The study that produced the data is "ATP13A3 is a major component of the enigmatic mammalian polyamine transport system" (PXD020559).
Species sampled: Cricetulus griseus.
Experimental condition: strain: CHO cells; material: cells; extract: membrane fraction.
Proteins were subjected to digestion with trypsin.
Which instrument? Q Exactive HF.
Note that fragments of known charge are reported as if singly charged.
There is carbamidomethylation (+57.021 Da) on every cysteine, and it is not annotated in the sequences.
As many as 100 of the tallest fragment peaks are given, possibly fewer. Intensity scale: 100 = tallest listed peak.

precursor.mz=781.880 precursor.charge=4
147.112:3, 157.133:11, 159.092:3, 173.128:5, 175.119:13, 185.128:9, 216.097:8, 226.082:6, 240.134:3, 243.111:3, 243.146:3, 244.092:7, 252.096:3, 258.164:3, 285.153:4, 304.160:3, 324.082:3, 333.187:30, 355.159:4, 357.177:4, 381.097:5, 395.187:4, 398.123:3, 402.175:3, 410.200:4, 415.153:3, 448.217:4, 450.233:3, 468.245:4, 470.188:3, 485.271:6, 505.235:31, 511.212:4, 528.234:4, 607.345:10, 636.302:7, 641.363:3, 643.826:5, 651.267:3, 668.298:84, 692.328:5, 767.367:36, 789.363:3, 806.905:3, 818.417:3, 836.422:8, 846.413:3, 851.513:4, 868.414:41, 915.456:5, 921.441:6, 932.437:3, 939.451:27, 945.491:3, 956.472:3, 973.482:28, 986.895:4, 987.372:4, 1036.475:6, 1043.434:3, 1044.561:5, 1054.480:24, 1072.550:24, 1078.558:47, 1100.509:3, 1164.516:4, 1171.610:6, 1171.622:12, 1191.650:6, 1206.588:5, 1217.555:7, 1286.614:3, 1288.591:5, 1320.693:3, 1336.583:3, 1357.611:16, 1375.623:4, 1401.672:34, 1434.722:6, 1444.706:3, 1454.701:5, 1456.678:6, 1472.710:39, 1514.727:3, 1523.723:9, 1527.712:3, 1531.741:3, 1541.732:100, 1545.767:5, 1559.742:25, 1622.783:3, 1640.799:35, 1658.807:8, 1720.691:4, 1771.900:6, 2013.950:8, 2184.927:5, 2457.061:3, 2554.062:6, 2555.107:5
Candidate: ALAGEGHTVHVVDDASVLGNQDATVYGDSAR (very high, 99%)
Mods: none | Calculated monoisotopic mass: 3123.4857 Da | Bond coverage: 20 of 30 | Observed mass: 3123.491 Da
Peak identities:
mz,ion
157.133,a2
175.119,y1
185.128,b2
216.097,y4-NH3^2
243.111,int(NQ)
244.092,int(QD)
285.153,int(LGN)
333.187,y3
448.217,y4
505.235,y5
643.826,b13^2
651.267,y6-NH3
668.298,y6
692.328,b14-H2O^2
767.367,y7
818.417,b9-H2O
836.422,b9
868.414,y8
921.441,y9-H2O
939.451,y9
945.491,a10
973.482,b10
1036.475,y10-H2O
1044.561,a11
1054.480,y10
1072.550,b11
1164.516,y11-H2O
1171.622,b12
1336.583,y13-NH3
1401.672,b14
1444.706,a15
1454.701,b15-H2O
1472.710,b15
1531.741,a16
1541.732,b16-H2O
1559.742,b16
1640.799,b17-H2O
1658.807,b17
1771.900,b18